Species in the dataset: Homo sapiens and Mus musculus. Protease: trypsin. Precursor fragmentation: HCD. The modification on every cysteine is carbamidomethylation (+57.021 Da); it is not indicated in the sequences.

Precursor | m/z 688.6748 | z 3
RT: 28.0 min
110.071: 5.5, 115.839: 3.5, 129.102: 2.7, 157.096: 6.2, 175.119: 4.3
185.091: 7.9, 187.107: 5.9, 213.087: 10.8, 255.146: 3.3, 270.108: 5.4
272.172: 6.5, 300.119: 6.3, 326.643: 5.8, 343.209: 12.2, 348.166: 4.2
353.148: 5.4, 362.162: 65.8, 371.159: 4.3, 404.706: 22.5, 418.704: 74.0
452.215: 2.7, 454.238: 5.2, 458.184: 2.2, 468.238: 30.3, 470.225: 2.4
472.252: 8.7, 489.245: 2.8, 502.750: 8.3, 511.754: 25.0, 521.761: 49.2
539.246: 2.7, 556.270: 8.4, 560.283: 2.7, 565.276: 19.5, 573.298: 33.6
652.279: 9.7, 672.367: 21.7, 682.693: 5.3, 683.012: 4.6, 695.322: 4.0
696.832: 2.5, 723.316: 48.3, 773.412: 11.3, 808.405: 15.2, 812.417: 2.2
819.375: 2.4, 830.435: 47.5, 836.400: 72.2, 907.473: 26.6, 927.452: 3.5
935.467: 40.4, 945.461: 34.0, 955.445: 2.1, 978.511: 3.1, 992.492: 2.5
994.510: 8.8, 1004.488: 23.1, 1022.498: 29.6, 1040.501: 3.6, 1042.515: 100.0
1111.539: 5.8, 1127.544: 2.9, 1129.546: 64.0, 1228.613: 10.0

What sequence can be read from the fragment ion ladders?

Precursor neutral mass is 2063.003 Da (m/z 688.6748, charge state 3+).

The y ions, taken from the C-terminus, build up from water plus a proton (19.018):
y1 175.119: +156.101 = R
y2 272.172: +97.053 = P
y3 343.209: +71.037 = A
y4 472.252: +129.043 = E
y5 573.298: +101.046 = T
y6 672.367: +99.069 = V
y7 773.412: +101.045 = T
y8 830.435: +57.023 = G
y9 945.461: +115.026 = D
y10 1042.515: +97.054 = P
y11 1129.546: +87.031 = S
y12 1228.613: +99.067 = V
Subtracting the last y ion from MH+: 835.40 = a gap, not read here

The b ladder begins at 1.007 (a proton) and is read from the N-terminus:
b? 652.279: +651.272 = a gap, not read here
b? 723.316: +71.037 = A
b? 836.400: +113.084 = L/I
b? 935.467: +99.067 = V
b? 1022.498: +87.031 = S

The steps fix {651.272}ALVSPDGTVTEAPR, where a mass stands for residues that they leave open. Mass does not tell L from I, so L stands for either.

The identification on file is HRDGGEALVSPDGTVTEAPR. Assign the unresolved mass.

651.272 = HRDGGE (calculated 651.272)
The peptide's calculated mass is 2063.003 Da.

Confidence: 0.99
Annotation: y1 175.119 | y2 272.172 | y3 343.209 | y4 472.252 | y5 573.298 | y6 672.367 | y7 773.412 | y8 830.435 | y9 945.461 | y10 1042.515 | y10++ 521.761 | y11 1129.546 | y11++ 565.276 | y12 1228.613 | b6 652.279 | b6++ 326.643 | b7 723.316 | b7++ 362.162 | b8 836.400 | b8++ 418.704 | b9 935.467 | b9++ 468.238 | b10 1022.498 | b10++ 511.754 | b11++ 560.283 | b14++ 696.832 | y2-NH3 255.146 | y4-H2O 454.238 | y5-NH3 556.270 | y8-H2O 812.417 | y9-H2O 927.452 | y11-H2O 1111.539 | b8-NH3 819.375 | b10-H2O 1004.488 | b10-H2O++ 502.750 | a7 695.322 | a8 808.405 | a9 907.473 | a10 994.510 | int SP-CO 157.096 | int SP 185.091 | int VS 187.107 | int PD 213.087 | int PDG 270.108 | int SPD 300.119 | int PDGT 371.159 | int PDGTV 470.225 | immonium H 110.071